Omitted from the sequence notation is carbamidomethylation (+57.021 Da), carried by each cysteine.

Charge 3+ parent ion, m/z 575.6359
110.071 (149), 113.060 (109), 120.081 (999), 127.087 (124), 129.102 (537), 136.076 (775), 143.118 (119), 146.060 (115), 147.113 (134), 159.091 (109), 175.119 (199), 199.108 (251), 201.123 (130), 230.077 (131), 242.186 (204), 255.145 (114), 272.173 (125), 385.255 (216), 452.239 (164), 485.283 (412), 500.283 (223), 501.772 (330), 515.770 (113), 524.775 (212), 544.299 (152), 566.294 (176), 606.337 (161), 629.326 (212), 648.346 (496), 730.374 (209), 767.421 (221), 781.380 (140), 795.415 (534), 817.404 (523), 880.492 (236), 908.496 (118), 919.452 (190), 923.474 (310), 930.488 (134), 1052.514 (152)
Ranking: {"RSQIYFLSTEDLPR": "confident"}
Molecular formula: C77H121N21O24
Calculated monoisotopic mass: 1723.8893 Da
Error: -2.0 ppm
Backbone bonds with an ion: 10 of 13
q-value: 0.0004
Species: Bos taurus
Measured neutral mass: 1723.886 Da
Stretches of unproven order: R1-I4
Peak annotations:
110.071 149 ?
113.060 109 ?
120.081 999 imm F
127.087 124 ?
129.102 537 ?
136.076 775 imm Y
143.118 119 ?
146.060 115 ?
147.113 134 ?
159.091 109 ?
175.119 199 y1
199.108 251 ?
201.123 130 LS internal
230.077 131 ?
242.186 204 ?
255.145 114 y2-NH3
272.173 125 y2
385.255 216 y3
452.239 164 ?
485.283 412 b4
500.283 223 y4
501.772 330 ?
515.770 113 ?
524.775 212 ?
544.299 152 ?
566.294 176 ?
606.337 161 ?
629.326 212 y5
648.346 496 b5
730.374 209 y6
767.421 221 a6
781.380 140 ?
795.415 534 b6
817.404 523 y7
880.492 236 ?
908.496 118 b7
919.452 190 ?
923.474 310 ?
930.488 134 y8
1052.514 152 ?

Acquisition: The biological source of the sample is Bos taurus. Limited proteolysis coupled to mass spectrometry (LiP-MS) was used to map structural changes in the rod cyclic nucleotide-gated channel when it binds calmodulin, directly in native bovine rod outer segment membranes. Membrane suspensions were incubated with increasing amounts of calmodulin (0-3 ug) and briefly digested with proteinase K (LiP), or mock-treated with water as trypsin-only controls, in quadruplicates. Sample conditions: material: rod outer segment membranes. Digestion: trypsin. Instrument: Orbitrap Exploris 480; fragmentation: HCD.